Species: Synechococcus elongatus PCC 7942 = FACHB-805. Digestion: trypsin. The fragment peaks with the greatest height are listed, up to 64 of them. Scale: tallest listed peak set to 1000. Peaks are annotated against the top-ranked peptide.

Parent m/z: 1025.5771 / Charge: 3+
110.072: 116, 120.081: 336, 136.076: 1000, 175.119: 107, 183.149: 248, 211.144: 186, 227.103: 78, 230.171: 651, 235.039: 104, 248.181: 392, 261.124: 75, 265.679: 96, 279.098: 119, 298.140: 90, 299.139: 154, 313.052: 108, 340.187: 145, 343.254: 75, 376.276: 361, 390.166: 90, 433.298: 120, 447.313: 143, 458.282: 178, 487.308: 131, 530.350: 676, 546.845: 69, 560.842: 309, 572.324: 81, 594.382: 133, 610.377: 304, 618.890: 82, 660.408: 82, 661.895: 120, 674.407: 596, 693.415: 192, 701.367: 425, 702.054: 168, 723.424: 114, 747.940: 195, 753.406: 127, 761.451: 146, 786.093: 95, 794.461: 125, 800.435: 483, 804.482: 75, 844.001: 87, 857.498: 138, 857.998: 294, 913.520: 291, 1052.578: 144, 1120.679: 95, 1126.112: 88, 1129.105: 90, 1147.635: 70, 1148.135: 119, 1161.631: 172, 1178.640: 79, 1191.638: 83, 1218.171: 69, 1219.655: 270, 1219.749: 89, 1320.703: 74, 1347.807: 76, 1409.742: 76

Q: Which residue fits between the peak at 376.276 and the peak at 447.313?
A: The residue matching the gap of 71.037 is alanine (A), residue mass 71.037.

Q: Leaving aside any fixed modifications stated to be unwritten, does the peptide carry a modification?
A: Yes, it is modified: a TMT 6/10/11-plex tag on the N-terminus, a TMT 6/10/11-plex tag on K1 and a TMT 6/10/11-plex tag on K21.

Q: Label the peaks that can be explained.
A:
  230.171 tag ion
  674.407 b8^2
  376.276 y1
  120.081 imm(F)
  560.842 b6^2
  610.377 b7^2
  1219.655 y9
  747.940 b9^2
  447.313 y2
  594.382 y3
  487.308 b5^2
  794.461 y5
  723.424 y4
  1120.679 b6
  298.140 internal-PEA
  1219.749 b7
  1347.807 b8
  804.482 b10^2
  1320.703 y10

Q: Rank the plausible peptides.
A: (tmt)-K(tmt)VSEAFVQFLFTPEAQAEFAK(tmt) (99%)